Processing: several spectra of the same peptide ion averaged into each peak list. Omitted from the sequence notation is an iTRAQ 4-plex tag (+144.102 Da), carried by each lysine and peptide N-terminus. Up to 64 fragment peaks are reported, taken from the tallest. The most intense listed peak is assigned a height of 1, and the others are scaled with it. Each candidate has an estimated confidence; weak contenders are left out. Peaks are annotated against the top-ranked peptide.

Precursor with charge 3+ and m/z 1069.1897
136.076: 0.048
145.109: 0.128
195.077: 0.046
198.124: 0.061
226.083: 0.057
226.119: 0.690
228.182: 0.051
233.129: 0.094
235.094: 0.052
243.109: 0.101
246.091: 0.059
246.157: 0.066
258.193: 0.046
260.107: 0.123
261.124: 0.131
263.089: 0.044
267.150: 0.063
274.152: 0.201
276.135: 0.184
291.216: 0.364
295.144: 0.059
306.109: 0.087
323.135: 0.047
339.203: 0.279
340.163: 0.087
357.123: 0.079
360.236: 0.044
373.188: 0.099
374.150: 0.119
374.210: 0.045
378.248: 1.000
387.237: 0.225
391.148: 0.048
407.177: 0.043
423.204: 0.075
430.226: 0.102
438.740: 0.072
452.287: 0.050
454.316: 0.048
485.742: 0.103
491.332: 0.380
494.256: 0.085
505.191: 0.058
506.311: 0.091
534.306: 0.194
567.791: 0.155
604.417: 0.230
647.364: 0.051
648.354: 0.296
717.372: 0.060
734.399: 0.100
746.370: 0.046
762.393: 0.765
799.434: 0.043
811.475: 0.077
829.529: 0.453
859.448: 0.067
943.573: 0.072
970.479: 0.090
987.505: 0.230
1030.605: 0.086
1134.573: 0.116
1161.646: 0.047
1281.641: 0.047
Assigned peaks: 291.216 = y1 +K, 378.248 = y2 +S, 491.332 = y3 +I, 604.417 = y4 +L, 829.529 = y6 +PQ, 943.573 = y7 +N, 1030.605 = y8 +S, 1161.646 = y9 +M, 274.152 = b1 +E, 387.237 = b2 +L, 534.306 = b3 +F, 648.354 = b4 +N, 762.393 = b5 +N, 859.448 = b6 +P, 987.505 = b7 +Q, 1134.573 = b8 +F, 1281.641 = b9 +F, 360.236 = y2-H2O, 970.479 = b7-NH3, 246.157 = a1, 506.311 = a3, 734.399 = a5, 198.124 = internal PQ-CO, 226.119 = internal PQ, 235.094 = internal MM-CO, 243.109 = internal QN, 246.091 = internal NM, 260.107 = internal QM, 263.089 = internal MM, 267.150 = internal FF-CO, 276.135 = internal QF, 295.144 = internal FF, 339.203 = internal PQL, 340.163 = internal NPQ, 373.188 = internal PQF, 374.150 = internal MQN, 391.148 = internal QMM, 407.177 = internal FQM, 423.204 = internal QFF, 452.287 = internal PQLI, 505.191 = internal MMQN, 145.109 = whole tag
Rank 1: ELFNNPQFFQMMQNMMSNPQLISK 99%
Mods: only the fixed ones
Calculated monoisotopic mass: 3204.5472 Da
Bond coverage: 17 of 23
Order taken from the database: Q10-M15, P19-Q20

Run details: The sample analysed here came from Plasmodium falciparum. The method of fragmentation was HCD.